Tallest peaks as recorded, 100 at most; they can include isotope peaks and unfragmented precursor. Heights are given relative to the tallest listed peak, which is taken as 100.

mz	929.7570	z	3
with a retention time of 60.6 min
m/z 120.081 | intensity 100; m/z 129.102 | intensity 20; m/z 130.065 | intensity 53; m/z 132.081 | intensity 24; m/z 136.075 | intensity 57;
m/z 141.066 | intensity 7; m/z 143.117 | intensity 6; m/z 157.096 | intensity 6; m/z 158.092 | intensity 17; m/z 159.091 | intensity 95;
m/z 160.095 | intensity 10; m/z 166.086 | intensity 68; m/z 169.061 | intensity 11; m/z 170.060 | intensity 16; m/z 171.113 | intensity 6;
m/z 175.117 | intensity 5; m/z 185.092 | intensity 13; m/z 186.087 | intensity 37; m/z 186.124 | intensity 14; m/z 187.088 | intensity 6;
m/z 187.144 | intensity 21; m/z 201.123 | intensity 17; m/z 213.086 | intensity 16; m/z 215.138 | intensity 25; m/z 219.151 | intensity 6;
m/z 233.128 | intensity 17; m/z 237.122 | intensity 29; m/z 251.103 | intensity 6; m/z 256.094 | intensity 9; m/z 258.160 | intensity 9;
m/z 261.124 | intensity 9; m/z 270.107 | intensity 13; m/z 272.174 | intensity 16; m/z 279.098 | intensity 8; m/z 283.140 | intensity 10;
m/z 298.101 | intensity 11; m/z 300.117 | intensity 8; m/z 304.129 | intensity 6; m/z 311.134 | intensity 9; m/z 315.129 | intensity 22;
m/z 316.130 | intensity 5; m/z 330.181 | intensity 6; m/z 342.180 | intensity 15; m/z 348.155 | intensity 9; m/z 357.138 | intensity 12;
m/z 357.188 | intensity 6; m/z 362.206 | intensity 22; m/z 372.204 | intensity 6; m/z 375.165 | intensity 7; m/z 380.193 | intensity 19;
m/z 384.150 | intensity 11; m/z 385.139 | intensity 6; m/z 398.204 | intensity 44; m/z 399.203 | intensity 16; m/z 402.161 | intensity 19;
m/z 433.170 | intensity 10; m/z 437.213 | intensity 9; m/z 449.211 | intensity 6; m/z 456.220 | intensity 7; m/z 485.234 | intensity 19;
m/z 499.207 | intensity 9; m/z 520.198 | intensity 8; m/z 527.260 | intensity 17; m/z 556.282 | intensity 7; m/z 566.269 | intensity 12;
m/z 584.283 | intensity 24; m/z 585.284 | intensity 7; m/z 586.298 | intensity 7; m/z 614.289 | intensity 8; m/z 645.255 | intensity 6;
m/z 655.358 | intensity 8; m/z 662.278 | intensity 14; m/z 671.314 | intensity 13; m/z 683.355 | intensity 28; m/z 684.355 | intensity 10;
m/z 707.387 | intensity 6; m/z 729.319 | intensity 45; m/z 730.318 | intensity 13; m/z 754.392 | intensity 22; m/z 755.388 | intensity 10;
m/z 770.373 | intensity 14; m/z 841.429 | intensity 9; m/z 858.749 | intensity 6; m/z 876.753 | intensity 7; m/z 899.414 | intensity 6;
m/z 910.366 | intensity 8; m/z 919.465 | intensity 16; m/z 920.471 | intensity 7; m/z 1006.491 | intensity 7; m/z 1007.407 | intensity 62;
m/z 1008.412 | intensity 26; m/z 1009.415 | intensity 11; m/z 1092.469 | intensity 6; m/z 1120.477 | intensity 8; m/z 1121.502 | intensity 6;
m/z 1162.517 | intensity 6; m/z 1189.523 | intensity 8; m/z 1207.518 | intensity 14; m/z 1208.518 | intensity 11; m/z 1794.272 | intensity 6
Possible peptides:
  NAESPYPPFGGASDYDLSPDGKWVAF, strong, 90%
Modified residues: none
Elemental formula: C129H175N29O41
Monoisotopic mass: 2786.2500 Da
Precursor mass error: -0.3 ppm
Share of listed intensity explained: 45%
Cleavages seen: 9 of 25
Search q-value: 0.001
Labelled peaks: 120.081 imm(F), 136.075 imm(Y), 158.092 a2, 159.091 imm(W), 160.095 imm(W) M+1, 166.086 y1, 169.061 b2-NH3, 186.087 b2, 237.122 y2, 270.107 int PDG, 298.101 b3-NH3, 300.117 int SPD, 315.129 b3, 316.130 b3 M+1, 342.180 int PPF, 348.155 int SPY, 357.138 int SPDG, 357.188 int WVA, 372.204 int GKW, 384.150 b4-H2O, 398.204 int PDGK, 399.203 int PPFG, 402.161 b4, 456.220 int PPFGG, 527.260 int PPFGGA, 584.283 int PDGKW, 585.284 int PDGKW M+1, 645.255 b6-NH3, 662.278 b6, 707.387 y6, 919.465 y8, 920.471 y8 M+1, 1006.491 y9

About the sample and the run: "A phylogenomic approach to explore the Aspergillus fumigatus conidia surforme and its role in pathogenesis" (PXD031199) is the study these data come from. Recorded for this sample: material: conidial surface peptides (trypsin shaving); medium: potato dextrose agar. Peptides were generated by digestion with trypsin. Spectrometer: Q Exactive HF.